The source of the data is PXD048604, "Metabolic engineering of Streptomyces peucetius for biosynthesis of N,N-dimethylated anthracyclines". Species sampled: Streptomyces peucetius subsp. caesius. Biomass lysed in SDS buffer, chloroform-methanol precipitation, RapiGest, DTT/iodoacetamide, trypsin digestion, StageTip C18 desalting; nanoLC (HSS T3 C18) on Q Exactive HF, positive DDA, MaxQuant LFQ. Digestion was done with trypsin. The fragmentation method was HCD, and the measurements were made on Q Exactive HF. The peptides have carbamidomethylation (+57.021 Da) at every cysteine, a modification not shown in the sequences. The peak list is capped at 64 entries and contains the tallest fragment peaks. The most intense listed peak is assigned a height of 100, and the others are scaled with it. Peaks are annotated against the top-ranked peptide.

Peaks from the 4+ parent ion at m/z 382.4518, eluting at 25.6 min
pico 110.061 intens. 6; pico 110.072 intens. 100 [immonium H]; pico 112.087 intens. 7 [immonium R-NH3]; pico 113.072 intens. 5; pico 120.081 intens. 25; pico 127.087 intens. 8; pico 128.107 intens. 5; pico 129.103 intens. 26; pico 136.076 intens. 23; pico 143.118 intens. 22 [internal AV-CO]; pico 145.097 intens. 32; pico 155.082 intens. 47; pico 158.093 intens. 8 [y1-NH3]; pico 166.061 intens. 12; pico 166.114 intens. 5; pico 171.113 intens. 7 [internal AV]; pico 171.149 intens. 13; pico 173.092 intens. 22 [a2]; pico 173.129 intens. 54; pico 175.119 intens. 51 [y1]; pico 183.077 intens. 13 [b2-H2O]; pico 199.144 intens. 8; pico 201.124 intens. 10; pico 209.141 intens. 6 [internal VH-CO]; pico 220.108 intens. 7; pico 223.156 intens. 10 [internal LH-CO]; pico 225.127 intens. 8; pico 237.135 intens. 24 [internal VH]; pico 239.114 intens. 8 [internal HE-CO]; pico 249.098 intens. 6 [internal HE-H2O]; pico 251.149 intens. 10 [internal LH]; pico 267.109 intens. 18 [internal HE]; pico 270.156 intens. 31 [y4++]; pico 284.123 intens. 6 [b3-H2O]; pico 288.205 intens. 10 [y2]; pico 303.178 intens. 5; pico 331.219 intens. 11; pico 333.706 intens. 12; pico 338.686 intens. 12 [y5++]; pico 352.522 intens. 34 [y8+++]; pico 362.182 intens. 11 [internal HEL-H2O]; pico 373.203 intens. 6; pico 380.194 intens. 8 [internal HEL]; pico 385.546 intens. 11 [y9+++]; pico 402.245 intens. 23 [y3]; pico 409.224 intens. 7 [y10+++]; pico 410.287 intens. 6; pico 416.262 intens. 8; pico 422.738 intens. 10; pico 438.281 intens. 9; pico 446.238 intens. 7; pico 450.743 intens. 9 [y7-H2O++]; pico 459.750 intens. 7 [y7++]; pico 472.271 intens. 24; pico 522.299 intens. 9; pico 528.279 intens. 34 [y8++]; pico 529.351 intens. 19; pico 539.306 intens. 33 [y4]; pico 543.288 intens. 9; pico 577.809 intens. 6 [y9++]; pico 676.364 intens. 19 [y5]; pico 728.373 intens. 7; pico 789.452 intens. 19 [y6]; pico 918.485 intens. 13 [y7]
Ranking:
  EATAVHELHHNLR - 99%
Molecular formula: C65H103N23O20
Precursor mass error: +2.0 ppm
Matched intensity: 58%
Bonds covered: 10 of 12
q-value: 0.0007